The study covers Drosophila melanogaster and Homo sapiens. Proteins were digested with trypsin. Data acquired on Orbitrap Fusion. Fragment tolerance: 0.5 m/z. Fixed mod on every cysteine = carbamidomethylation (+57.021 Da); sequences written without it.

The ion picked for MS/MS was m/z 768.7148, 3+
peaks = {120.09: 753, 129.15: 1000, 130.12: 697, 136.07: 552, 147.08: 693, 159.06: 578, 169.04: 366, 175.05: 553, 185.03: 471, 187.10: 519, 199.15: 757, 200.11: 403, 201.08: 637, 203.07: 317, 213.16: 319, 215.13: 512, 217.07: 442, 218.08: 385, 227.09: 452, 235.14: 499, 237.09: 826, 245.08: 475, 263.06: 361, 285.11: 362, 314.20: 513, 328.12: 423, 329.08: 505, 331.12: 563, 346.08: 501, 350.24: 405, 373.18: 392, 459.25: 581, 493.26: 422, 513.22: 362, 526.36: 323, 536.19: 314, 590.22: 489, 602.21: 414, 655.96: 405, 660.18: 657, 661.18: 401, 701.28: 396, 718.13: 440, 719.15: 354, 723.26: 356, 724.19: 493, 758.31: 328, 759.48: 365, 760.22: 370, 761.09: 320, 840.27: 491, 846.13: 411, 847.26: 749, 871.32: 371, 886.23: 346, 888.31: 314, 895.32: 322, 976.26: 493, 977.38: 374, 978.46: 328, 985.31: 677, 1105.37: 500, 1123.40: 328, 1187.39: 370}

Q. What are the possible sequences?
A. VYIHFPNNLTEEEQMLQAK (99%)

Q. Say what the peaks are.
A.
imm. F: 120.09
imm. Y: 136.07
y1: 147.08
b2: 263.06
y3: 346.08
y4: 459.25
b8^2: 493.26
b4: 513.22
y5: 590.22
b5 or y11^2: 660.18
y6: 718.13
y7: 847.26
b7: 871.32
y8: 976.26
y8 isotope: 977.38
b8: 985.31
y9: 1105.37

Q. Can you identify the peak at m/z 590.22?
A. It is y5 at m/z 590.22: the last 5 residues (MLQAK), charge 1+.

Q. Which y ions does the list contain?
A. y1, y3, y4, y5, y6, y7, y8 and y9.